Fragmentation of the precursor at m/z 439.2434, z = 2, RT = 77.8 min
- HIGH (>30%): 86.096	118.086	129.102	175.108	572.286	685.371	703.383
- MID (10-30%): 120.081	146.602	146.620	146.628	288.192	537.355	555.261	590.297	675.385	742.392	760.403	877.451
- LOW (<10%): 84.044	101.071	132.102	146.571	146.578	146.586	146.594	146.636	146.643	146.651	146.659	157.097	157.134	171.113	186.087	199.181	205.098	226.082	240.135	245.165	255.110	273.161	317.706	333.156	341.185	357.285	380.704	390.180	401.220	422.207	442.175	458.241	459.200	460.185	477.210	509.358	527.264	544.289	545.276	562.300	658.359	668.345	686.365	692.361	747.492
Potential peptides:
1. FGQGSIIGV (99%)
PTMs: none
Molecular formula: C40H64N10O12
Calculated monoisotopic mass: 876.4705 Da
Precursor error: +2.0 ppm
Explained intensity: 63%
Backbone bonds with an ion: 7 of 8
Neutral mass: 876.472 Da
Matched peaks: 175.108 [y2]; 86.096 [imm L/I]; 703.383 [b7]; 118.086 [y1]; 685.371 [b7-18]; 572.286 [b6-18]; 120.081 [imm F]; 590.297 [b6]; 760.403 [b8]; 288.192 [y3]; 742.392 [b8-18]; 675.385 [a7]; 186.087 [internal GQ]; 157.097 [y2-18]; 333.156 [b3]; 101.071 [imm Q]; 390.180 [b4]; 171.113 [internal IG]; 205.098 [b2]; 459.200 [b5-18]; 477.210 [b5]; 84.044 [imm Q-17]; 562.300 [a6]; 460.185 [b5-17]

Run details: The sample material stems from Homo sapiens. Experimental condition: run type: fraction series; strain: SK-N-MC expressing HLA-A*02:01; material: cells; health: Ewing sarcoma; treatment: untreated; extract: HLA class I peptides (bb7.2 immunoprecipitation); fraction: 2. The experiment did not involve protease digestion of the sample. Measurements were performed with Orbitrap Fusion as the instrument.